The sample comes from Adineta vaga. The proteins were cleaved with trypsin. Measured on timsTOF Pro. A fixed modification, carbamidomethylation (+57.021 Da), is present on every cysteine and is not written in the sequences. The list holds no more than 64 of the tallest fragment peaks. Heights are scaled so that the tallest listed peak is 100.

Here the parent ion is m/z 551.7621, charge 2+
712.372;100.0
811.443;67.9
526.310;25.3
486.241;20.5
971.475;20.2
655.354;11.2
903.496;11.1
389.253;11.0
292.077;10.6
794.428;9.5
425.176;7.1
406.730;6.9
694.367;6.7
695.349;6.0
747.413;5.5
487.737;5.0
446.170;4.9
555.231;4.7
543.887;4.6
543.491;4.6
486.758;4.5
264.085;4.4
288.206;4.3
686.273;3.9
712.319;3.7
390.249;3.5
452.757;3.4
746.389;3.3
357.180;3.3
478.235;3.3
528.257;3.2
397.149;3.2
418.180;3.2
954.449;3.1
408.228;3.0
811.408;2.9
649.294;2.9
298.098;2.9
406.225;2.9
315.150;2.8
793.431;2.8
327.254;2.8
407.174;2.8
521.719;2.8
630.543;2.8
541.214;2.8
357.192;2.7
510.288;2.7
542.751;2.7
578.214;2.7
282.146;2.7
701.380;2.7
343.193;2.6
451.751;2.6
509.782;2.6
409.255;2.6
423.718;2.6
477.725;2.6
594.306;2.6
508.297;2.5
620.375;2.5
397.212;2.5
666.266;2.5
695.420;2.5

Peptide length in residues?
Number of residues: 9.

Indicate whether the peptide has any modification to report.
None.

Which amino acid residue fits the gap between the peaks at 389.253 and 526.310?
A gap of 137.057 fits histidine (H), residue mass 137.059.

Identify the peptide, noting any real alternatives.
MCVGEHTLR (99%)

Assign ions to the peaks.
264.09 a2, 288.21 y2, 292.08 b2, 389.25 y3, 406.23 y7^2+, 425.18 internal-GEHT, 446.17 internal-CVGE, 477.73 y8-17^2+, 486.24 y8^2+, 508.30 y4-18, 526.31 y4, 542.75 precursor-18^2+, 655.35 y5, 694.37 y6-18, 695.35 y6-17, 712.37 y6, 793.43 y7-18, 811.44 y7, 954.45 y8-17, 971.48 y8

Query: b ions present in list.
b2.

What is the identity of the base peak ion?
m/z 712.372 is assigned as y6, that is, the last 6 residues (GEHTLR), charge 1+.

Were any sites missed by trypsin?
No missed cleavages.